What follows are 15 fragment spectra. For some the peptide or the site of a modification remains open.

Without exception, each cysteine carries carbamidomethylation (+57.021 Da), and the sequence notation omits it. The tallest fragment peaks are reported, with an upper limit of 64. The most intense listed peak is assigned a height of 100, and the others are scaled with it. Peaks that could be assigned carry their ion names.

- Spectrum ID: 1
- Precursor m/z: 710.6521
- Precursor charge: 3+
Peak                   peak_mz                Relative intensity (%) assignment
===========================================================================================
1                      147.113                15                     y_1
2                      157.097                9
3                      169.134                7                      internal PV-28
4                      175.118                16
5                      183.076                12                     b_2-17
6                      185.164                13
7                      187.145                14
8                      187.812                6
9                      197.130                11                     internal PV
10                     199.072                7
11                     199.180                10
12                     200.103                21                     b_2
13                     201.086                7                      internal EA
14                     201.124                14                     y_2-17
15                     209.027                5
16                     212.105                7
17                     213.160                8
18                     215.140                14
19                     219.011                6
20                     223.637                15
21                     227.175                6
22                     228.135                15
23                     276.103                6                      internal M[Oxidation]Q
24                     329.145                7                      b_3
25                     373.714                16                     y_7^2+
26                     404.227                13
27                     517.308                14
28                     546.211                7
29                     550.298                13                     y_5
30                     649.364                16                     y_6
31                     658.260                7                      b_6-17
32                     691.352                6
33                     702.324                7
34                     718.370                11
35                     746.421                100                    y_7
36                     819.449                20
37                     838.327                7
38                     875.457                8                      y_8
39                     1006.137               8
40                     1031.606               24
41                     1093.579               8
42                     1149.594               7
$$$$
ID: AQEAM[Oxidation]QSSGFDSEPVFNAAK (confidence 90%)
Precursor error: -1.3 ppm
Intensity explained: 48%

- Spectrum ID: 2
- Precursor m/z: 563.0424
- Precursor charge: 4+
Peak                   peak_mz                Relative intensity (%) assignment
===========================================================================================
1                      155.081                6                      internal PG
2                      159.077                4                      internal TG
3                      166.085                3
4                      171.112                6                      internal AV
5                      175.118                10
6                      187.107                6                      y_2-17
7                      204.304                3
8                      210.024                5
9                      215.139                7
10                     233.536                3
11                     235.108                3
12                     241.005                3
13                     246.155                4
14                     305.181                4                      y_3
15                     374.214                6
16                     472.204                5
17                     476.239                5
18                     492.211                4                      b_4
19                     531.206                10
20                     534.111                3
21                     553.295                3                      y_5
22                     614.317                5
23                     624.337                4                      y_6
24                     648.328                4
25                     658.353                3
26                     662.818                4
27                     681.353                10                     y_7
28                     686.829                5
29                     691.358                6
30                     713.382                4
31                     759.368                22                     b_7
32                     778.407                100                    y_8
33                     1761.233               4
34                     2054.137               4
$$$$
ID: KSEM[Oxidation]PAVKNEELVPGATFTGK (confidence 90%)
Precursor error: -0.2 ppm
Intensity explained: 60%

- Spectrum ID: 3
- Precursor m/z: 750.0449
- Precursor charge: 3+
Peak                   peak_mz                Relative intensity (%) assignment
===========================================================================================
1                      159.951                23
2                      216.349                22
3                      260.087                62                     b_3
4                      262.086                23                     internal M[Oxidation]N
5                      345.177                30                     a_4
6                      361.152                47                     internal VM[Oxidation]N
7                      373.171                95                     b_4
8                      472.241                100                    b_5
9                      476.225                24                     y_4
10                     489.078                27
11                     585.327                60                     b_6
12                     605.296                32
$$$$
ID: SGDLVIAVSDM[Oxidation]LQSIQVM[Oxidation]NVP (confidence 90%)
Precursor error: +0.1 ppm
Intensity explained: 81%

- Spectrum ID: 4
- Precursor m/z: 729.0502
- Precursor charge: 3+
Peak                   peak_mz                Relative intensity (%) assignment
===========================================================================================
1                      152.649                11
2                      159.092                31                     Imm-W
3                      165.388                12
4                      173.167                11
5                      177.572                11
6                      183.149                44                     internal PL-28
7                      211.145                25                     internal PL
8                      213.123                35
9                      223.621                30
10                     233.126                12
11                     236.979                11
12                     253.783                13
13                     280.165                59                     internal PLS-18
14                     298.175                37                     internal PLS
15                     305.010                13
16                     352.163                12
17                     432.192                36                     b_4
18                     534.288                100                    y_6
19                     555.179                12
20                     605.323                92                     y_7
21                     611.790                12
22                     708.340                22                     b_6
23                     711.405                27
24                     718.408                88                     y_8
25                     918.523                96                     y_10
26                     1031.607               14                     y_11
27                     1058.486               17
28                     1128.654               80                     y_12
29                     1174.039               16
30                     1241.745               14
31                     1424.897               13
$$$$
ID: M[Oxidation]ANVYLWYPLSIIAGGTTAK (confidence 90%)
Precursor error: -0.1 ppm
Intensity explained: 72%
Protein: Protein HHL1, chloroplastic (HHL1, Q8LDL0)

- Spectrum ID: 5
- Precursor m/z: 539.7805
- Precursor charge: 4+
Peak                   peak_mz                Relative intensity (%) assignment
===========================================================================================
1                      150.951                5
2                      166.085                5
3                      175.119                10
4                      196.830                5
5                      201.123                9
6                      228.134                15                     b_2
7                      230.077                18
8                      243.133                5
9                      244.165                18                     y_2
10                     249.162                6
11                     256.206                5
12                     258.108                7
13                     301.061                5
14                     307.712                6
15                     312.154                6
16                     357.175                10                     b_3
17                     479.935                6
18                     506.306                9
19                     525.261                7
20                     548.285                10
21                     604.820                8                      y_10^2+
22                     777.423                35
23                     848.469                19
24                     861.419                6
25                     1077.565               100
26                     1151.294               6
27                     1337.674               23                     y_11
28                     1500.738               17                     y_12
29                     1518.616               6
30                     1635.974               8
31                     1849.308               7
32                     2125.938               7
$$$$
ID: VQELSVYEINELDRHSPK (confidence 90%)
Precursor error: +0.9 ppm
Intensity explained: 22%

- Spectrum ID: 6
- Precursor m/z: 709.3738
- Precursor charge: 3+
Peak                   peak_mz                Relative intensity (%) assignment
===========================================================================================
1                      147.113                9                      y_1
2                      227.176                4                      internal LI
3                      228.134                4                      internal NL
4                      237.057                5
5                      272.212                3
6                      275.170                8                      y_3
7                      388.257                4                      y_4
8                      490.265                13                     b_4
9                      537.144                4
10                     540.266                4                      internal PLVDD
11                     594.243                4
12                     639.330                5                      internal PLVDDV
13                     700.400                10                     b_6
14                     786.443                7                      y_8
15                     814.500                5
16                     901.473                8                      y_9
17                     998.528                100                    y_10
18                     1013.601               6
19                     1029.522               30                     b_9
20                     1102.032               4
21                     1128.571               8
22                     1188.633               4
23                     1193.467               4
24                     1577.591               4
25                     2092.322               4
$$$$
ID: DFKVPLVDDVPDNGNLIGAK (confidence 90%)
Precursor error: -2.8 ppm
Intensity explained: 78%

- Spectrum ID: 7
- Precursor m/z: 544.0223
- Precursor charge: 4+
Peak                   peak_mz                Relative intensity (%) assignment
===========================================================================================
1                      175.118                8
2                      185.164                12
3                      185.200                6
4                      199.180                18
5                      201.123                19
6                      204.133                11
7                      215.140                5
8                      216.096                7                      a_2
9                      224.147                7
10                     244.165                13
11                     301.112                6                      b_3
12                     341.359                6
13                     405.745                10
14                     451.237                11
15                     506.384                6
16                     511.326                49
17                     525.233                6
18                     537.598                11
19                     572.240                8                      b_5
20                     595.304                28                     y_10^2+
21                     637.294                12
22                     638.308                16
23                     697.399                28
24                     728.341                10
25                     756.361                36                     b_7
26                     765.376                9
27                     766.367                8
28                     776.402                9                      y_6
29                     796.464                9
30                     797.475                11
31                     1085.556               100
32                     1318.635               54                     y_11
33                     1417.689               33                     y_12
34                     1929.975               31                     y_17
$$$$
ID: NEGRDLAVEGNEIIREACK (confidence 90%)
Precursor error: +0.4 ppm
Intensity explained: 34%
Protein: Ribulose bisphosphate carboxylase large chain (rbcL, O03042)

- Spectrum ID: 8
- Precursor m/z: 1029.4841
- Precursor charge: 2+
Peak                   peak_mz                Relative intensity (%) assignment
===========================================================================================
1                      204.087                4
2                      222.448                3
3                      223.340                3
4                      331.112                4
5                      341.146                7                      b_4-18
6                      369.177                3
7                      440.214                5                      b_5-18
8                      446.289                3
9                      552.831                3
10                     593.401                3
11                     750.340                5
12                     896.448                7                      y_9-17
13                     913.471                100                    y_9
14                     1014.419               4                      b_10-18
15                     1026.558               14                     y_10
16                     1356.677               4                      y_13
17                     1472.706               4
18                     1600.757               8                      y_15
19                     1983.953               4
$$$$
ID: EAASVEDNSELPGGNNDVLK (confidence 60%); alternatively another sequence or form (confidence 40%)

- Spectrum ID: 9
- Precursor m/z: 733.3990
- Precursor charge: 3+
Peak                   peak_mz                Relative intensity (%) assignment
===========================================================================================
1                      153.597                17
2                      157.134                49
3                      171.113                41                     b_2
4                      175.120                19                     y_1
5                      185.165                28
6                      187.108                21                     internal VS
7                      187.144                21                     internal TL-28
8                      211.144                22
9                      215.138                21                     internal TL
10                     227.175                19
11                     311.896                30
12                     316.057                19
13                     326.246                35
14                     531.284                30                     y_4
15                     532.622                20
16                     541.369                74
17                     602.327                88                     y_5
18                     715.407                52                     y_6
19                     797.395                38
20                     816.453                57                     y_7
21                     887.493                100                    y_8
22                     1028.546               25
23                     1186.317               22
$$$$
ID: AVVSADQGSVVQGLATLADQLR (confidence 90%)
Precursor error: +2.2 ppm
Intensity explained: 53%

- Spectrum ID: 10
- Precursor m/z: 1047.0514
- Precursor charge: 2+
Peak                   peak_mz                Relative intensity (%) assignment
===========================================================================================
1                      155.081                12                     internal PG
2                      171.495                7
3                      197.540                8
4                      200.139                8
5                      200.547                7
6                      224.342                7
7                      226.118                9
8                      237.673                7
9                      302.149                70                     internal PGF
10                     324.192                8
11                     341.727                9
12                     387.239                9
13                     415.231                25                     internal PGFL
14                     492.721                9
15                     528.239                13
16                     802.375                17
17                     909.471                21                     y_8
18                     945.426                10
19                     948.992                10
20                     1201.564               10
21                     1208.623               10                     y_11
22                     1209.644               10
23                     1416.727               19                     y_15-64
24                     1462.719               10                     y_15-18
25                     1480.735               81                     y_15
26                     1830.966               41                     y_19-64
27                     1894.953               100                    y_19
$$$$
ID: VVPGFLGGSADLASSNM[Oxidation]TLLK (confidence 60%); alternatively another sequence or form (confidence 40%)

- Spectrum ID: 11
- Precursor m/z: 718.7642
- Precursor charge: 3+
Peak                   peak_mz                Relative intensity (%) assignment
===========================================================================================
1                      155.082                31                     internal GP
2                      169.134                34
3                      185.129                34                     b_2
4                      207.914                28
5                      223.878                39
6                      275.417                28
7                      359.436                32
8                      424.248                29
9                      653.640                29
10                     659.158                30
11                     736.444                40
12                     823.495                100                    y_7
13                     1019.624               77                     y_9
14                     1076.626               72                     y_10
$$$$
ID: ALGVETVPVLVGPVSYLLLSK (confidence 60%); alternatively another sequence or form (confidence 40%)

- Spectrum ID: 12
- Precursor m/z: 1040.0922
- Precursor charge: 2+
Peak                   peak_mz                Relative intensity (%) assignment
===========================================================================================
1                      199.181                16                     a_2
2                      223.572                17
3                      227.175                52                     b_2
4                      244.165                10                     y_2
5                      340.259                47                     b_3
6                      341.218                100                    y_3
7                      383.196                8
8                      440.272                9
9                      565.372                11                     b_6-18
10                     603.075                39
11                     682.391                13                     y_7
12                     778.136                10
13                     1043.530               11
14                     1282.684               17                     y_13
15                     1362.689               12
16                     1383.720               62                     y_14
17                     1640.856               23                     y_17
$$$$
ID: LIIVGSITGNTNTLAGNVPPK (confidence 90%)
Precursor error: -1.8 ppm
Intensity explained: 77%

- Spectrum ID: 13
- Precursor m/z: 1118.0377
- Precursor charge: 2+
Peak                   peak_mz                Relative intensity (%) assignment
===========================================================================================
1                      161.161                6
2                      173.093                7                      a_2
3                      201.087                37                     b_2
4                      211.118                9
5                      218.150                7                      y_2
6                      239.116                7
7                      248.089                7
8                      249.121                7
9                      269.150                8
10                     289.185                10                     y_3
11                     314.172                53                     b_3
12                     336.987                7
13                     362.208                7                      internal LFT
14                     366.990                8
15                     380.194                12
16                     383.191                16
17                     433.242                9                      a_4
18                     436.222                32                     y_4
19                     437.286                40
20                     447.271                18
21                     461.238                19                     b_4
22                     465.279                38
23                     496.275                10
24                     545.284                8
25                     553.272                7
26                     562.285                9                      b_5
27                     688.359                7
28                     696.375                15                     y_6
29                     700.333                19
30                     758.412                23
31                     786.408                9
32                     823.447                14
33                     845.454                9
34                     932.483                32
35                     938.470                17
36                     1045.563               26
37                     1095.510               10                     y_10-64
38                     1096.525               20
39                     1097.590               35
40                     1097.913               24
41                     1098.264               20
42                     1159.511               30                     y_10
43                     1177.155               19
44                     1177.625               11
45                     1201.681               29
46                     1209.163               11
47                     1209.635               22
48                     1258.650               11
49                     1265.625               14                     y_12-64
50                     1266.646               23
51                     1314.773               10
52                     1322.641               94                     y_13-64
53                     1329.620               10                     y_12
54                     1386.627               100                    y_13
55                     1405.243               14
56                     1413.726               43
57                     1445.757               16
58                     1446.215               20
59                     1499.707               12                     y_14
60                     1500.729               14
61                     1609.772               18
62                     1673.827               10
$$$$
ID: AELFTSSIGGLSM[Oxidation]NDFIM[Oxidation]AAK (confidence 99%)
Precursor error: +0.4 ppm
Intensity explained: 39%

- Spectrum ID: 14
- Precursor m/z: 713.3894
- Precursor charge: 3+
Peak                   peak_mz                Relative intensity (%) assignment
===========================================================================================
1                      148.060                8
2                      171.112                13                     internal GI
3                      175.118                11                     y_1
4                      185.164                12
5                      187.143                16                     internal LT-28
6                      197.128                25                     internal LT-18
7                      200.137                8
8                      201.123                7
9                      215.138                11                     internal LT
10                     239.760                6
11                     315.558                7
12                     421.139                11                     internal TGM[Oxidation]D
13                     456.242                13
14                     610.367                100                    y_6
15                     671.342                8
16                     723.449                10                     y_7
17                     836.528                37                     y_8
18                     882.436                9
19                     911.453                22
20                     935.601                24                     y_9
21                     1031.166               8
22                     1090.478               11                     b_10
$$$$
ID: QLEDALTGM[Oxidation]DLVIIPAGIPR (confidence 90%)
Precursor error: +0.5 ppm
Intensity explained: 71%

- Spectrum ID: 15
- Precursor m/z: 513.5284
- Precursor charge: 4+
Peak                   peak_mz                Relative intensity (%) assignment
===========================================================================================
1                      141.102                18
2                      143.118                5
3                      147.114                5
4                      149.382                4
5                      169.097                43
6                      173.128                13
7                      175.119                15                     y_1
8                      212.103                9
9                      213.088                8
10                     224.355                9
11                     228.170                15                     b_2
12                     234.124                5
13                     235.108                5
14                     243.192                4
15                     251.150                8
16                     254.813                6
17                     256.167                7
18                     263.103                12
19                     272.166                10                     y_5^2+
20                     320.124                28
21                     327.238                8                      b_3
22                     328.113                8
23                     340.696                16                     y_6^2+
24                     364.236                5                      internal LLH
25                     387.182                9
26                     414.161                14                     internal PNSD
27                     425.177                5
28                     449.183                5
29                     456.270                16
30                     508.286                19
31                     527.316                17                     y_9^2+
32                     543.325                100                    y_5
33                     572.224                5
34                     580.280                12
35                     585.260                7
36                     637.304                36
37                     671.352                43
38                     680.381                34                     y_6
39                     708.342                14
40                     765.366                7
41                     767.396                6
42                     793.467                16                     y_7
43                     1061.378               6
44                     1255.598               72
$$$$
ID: VKVPNSDEEFLLHPATVR (confidence 90%)
Precursor error: -0.1 ppm
Intensity explained: 35%
Protein: Fe-S cluster assembly factor HCF101, chloroplastic (HCF101, Q6STH5)

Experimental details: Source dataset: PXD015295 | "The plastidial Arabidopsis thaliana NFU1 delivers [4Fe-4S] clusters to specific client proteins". The sample was prepared from Arabidopsis thaliana. Recorded for this sample: material: seedlings; time: 14 days; extract: anti-GFP co-immunoprecipitate. The proteins had been digested by trypsin. Mass spectrometer used: Q Exactive. These are deconvoluted peaks, so an ion of higher charge, the precursor included, can appear at its 1+ m/z.